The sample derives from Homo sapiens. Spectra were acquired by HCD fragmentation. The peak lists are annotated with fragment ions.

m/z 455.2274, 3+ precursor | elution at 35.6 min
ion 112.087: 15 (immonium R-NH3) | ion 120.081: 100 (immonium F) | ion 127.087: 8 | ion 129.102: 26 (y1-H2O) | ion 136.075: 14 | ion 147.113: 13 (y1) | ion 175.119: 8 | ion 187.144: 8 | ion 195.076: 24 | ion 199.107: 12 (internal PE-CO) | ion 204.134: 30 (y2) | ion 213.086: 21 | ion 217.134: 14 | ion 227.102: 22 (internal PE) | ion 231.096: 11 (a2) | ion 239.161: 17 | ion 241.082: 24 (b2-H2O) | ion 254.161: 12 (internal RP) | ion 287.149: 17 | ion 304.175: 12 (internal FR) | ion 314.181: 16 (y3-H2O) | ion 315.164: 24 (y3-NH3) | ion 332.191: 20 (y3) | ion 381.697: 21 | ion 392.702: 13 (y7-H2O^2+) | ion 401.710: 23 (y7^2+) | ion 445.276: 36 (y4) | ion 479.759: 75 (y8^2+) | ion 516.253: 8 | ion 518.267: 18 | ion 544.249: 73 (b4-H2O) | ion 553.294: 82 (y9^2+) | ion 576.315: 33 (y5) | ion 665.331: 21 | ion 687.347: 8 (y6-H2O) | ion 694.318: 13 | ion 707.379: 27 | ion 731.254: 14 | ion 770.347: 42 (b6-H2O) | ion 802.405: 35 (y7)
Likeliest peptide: EEFRPEMLQGK - 99%
PTMs: none; Formula: C59H94N16O19S; Calculated mass: 1362.6602 Da; Matched intensity: 75%; Bond coverage: 8 of 10; Source protein: 11-beta-hydroxysteroid dehydrogenase 1 (HSD11B1, P28845); Residues: 25-35